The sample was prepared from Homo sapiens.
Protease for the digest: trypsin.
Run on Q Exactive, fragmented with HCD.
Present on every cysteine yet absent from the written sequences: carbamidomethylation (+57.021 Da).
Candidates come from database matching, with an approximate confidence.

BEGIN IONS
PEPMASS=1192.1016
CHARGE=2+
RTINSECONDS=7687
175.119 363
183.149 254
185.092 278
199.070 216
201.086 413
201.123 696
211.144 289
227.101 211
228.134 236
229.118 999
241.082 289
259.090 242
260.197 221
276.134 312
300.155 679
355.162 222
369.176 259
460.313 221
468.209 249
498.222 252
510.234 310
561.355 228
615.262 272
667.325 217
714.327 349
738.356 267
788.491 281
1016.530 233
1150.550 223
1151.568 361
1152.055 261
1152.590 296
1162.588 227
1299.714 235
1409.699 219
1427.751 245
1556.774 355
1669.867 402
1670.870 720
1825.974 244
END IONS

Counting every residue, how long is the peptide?
Its length is 21 residues.

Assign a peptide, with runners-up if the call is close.
* DLAEEGVLEEAEFYNITSLIK: 0.99

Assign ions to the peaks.
* 201.086 = internal-AE
* 201.123 = a2
* 228.134 = internal-NI
* 229.118 = b2
* 241.082 = internal-EE-18
* 259.090 = internal-EE
* 260.197 = y2
* 300.155 = b3
* 460.313 = y4
* 561.355 = y5
* 615.262 = b6
* 714.327 = b7
* 788.491 = y7
* 1427.751 = y12
* 1556.774 = y13
* 1669.867 = y14
* 1670.870 = y14+i
* 1825.974 = y16

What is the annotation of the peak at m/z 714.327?
The ion b7 accounts for m/z 714.327: the first 7 residues (DLAEEGV), charge 1+.